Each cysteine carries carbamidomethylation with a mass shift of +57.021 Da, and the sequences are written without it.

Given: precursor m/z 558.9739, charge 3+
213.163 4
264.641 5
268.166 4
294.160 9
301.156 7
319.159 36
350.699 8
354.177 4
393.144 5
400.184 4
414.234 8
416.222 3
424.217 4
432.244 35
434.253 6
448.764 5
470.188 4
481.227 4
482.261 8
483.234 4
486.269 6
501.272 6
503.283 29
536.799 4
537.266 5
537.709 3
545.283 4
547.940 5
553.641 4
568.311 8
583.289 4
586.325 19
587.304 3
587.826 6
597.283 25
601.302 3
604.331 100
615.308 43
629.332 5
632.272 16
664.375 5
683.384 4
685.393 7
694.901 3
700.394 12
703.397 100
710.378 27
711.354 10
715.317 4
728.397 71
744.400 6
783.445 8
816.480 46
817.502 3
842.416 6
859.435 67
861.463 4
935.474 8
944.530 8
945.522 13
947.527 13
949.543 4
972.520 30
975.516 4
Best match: KGVENSLMLVTALN[+0.9840]GK
Estimated confidence: fairly confident, 95%
Mods: deamidation on N14; Chemical formula: C72H127N19O24S; Theoretical neutral mass: 1673.9022 Da; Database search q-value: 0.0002; From protein: Fumarate hydratase class II (fumC, Q9A6I5); Location: 400-415; Organism: Caulobacter vibrioides; Observed mass: 1673.900 Da; Order taken from the database: K1-E4, N14-K16
What each peak is: b5++ at 264.641, b3-NH3+ at 268.166, y6-NH3++ at 294.160, y3+ at 319.159, int. GVEN at 400.184, b4+ at 414.234, y4+ at 432.244, y5+ at 503.283, y6-H2O+ at 586.325, y6-NH3+ at 587.304, y6+ at 604.331, b6+ at 615.308, y7-H2O+ at 685.393, a7+ at 700.394, y7+ at 703.397, b7-H2O+ at 710.378, b7-NH3+ at 711.354, b7+ at 728.397, y8+ at 816.480, b8-NH3+ at 842.416, b8+ at 859.435, y9+ at 947.527, b9+ at 972.520

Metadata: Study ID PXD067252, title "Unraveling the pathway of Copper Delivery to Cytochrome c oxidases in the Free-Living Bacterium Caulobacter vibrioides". Species sampled: Caulobacter vibrioides NA1000. Sample details: strain: NA1000; material: whole cells. Digested with trypsin. Mass spectrometer used: timsTOF Pro.